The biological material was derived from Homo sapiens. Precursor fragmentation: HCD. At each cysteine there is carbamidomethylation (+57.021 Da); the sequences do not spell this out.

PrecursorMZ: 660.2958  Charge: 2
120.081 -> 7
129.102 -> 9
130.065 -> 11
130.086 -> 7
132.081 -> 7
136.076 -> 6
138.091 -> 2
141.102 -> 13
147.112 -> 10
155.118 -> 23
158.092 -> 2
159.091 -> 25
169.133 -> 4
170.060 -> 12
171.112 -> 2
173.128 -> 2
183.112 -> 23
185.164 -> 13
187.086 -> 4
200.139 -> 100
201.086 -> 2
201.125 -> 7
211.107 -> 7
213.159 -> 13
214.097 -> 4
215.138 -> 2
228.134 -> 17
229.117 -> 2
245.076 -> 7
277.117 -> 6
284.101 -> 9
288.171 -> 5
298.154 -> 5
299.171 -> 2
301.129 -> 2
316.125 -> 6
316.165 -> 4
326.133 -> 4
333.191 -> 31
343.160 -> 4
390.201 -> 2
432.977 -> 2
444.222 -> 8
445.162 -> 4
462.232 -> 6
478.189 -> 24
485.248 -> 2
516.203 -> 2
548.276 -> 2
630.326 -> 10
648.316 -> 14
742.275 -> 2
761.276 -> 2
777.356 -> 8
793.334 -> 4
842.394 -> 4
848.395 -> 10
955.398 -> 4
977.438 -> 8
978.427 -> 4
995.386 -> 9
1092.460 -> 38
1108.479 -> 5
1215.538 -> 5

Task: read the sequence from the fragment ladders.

Taking the precursor at m/z 660.2958 with its charge of 2+, we get a neutral mass of 1318.577 Da.

y series read C-terminus first; origin at water plus a proton (19.018):
y1 147.112: +128.094 = K
y2 333.191: +186.079 = W
y3 462.232: +129.041 = E
y4 648.316: +186.084 = W
y5 777.356: +129.040 = E
y6 848.395: +71.039 = A
y7 977.438: +129.043 = E
y8 1092.460: +115.022 = D
Last y -> MH+ (whole peptide): 227.12 = a gap that fits A + R, or L/I + N, or Q + V (order open)

Beginning at a proton (1.007), read the b ions from the N-terminus:
b2 228.134: +227.127 = a gap that fits A + R, or L/I + N, or Q + V (order open)
b3 343.160: +115.026 = D

The steps fix (227.127 Da)DEAEWEWK, where a mass stands for residues that they leave open.

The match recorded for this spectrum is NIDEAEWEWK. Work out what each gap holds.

The gap of 227.127 is NI, calculated 227.127.
Peptide mass: 1318.583 Da (calculated).

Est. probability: 99%
Ion assignments:
147.112: y1+ +K
333.191: y2+ +W
462.232: y3+ +E
648.316: y4+ +W
777.356: y5+ +E
848.395: y6+ +A
977.438: y7+ +E
1092.460: y8+ +D
228.134: b2+ +NI
343.160: b3+ +D
129.102: y1-H2O+
130.086: y1-NH3+
316.165: y2-NH3+
444.222: y3-H2O+
211.107: b2-NH3+
326.133: b3-NH3+
200.139: a2+
201.086: int EA
201.125: int ID-CO
229.117: int ID
245.076: int DE
159.091: imm W